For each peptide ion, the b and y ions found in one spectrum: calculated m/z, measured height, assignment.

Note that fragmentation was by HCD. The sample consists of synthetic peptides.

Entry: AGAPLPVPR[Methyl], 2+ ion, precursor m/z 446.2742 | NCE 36
129.07(10) (b2)
189.13(4) (y1)
200.10(4) (b3)
241.66(8) (y4^2)
286.19(10) (y2)
297.16(2) (b4)
382.24(2) (y7^2)
385.26(2) (y3)
482.31(100) (y4)
595.39(10) (y5)
692.45(20) (y6)

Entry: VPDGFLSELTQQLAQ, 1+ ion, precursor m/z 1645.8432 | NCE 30
147.08(7) (y1)
218.11(13) (y2)
312.16(8) (b3)
459.26(9) (y4)
516.25(35) (b5)
629.33(66) (b6)
716.36(21) (b7)
845.40(100) (b8)
930.49(44) (y8)
958.49(87) (b9)
1059.54(18) (b10)
1187.59(40) (b11)
1315.65(59) (b12)
1428.74(42) (b13)
1499.77(16) (b14)

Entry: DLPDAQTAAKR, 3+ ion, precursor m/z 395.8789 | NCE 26
175.12(6) (y1)
229.12(9) (b2)
303.21(2) (y2)
373.22(9) (y7^2)
374.25(4) (y3)
430.73(16) (y8^2)
445.29(5) (y4)
479.26(100) (y9^2)
546.34(11) (y5)
674.39(6) (y6)
745.43(11) (y7)
860.46(10) (y8)